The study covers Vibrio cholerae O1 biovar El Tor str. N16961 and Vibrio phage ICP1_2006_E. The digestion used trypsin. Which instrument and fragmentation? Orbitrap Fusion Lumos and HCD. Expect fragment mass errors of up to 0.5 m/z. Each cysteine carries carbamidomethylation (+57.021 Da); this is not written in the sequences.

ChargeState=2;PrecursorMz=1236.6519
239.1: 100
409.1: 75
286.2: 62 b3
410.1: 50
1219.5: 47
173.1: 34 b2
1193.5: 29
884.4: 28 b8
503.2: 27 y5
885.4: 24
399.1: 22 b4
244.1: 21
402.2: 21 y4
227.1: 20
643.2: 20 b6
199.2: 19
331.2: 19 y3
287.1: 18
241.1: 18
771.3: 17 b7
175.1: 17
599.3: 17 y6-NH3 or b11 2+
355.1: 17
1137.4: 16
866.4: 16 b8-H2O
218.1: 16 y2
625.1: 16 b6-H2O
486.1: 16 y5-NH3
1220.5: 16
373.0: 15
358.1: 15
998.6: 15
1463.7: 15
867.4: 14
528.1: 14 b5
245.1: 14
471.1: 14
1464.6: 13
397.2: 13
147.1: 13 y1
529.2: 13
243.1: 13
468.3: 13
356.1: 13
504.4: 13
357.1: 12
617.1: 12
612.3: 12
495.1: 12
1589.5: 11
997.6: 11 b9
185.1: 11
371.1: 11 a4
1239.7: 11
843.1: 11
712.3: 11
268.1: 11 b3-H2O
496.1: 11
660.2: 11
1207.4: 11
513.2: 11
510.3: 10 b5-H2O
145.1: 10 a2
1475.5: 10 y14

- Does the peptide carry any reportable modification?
  Negative.

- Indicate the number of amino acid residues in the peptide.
  Peptide length = 23 residues.

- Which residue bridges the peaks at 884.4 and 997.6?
  Difference 113.2, in line with leucine or isoleucine (L/I) (residue mass 113.1).

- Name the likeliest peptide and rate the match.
  TALLEDKILAEDEDGNEITALAK
Certainty: very strong

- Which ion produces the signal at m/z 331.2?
  The signal at m/z 331.2 corresponds to y3, namely the last 3 residues (LAK), charge 1+.

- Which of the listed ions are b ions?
  b2, b3, b4, b5, b6, b7, b8 and b9.

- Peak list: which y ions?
  y1, y2, y3, y4, y5 and y14.

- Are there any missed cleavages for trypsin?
  Yes, 1; the enzyme did not cut after K7.